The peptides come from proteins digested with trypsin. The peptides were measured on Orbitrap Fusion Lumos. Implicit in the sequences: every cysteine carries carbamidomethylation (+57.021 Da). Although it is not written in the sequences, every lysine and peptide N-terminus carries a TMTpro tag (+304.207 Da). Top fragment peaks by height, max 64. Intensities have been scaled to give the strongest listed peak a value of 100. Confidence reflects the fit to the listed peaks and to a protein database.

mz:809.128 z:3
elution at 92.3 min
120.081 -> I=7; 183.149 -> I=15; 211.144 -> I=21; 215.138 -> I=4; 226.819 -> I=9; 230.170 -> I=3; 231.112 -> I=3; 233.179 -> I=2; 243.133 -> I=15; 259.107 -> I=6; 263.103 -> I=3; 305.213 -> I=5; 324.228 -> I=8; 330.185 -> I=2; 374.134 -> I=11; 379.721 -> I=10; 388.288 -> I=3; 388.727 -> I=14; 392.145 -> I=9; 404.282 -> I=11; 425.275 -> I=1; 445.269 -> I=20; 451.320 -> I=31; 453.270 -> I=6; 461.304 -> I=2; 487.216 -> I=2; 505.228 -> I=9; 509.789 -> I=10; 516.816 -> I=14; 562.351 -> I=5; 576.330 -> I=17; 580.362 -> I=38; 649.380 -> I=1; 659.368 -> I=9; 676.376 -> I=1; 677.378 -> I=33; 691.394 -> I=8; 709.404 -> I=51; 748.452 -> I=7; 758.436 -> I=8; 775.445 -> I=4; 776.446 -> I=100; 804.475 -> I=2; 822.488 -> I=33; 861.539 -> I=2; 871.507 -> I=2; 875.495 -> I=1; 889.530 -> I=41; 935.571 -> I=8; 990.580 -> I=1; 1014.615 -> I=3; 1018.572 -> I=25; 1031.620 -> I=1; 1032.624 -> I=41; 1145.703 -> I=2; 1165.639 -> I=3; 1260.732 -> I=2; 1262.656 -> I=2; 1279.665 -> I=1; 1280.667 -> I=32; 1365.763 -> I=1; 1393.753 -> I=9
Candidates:
1. VGDTVIEFDLPLLEEK (prob. 99%)
Modifications: only the fixed ones
Calculated mass: 2424.3649 Da
Backbone bonds with an ion: 15 of 15
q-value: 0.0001
Measured neutral mass: 2424.362 Da
Order taken from the database: none
What each peak is: 120.08 immonium F; 183.15 internal LP-CO; 211.14 internal LP; 215.14 internal IE-CO; 243.13 internal IE; 263.10 internal FD; 305.21 intact tag; 324.23 internal LPL; 374.13 internal EFD-H2O; 392.15 internal EFD; 404.28 b1; 451.32 y1; 453.27 internal PLLE; 461.30 b2; 505.23 internal IEFD; 516.82 y6(2+); 562.35 y2-H2O; 576.33 b3; 580.36 y2; 649.38 a4; 659.37 b4-H2O; 677.38 b4; 691.39 y3-H2O; 709.40 y3; 748.45 a5; 758.44 b5-H2O; 776.45 b5; 804.48 y4-H2O; 822.49 y4; 861.54 a6; 889.53 b6; 935.57 y5; 990.58 a7; 1014.62 y6-H2O; 1018.57 b7; 1032.62 y6; 1145.70 y7; 1165.64 b8; 1260.73 y8; 1262.66 b9-H2O; 1280.67 b9; 1365.76 a10; 1393.75 b10